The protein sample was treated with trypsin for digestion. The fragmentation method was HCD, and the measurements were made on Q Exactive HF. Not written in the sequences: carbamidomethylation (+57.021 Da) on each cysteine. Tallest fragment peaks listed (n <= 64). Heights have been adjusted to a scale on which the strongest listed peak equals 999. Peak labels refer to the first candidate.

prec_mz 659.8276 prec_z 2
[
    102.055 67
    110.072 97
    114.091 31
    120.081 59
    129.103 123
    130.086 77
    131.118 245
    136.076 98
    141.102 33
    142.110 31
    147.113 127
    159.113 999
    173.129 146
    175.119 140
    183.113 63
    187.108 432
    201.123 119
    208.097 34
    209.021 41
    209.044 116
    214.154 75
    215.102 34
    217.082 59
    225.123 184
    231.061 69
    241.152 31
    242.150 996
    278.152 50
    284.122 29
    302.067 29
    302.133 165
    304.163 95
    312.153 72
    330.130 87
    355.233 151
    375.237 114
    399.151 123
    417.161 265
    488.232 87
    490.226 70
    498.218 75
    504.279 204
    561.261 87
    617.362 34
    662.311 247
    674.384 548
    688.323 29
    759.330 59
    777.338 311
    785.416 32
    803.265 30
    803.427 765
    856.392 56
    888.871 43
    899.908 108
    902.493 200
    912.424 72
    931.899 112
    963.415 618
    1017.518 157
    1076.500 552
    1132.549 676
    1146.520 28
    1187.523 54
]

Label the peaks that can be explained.
mz,ion
102.055,imm(E)
159.113,a2+
173.129,internal SL-CO
175.119,y1+
183.113,internal SL-H2O
187.108,b2+
201.123,internal SL
215.102,internal VD
217.082,internal ES
231.061,internal DD
284.122,b3-H2O+
302.133,b3+
330.130,internal VDD
375.237,y3+
399.151,b4-H2O+
417.161,b4+
498.218,b5-H2O+
504.279,y4+
617.362,y5+
674.384,y6+
785.416,y7-H2O+
803.427,y7+
902.493,y8+
1017.518,y9+
1132.549,y10+

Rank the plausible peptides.
1. SVDDVEGIESLR (0.99)

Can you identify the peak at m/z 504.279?
The signal at m/z 504.279 is annotated y4+: the last 4 residues (ESLR), charge 1+.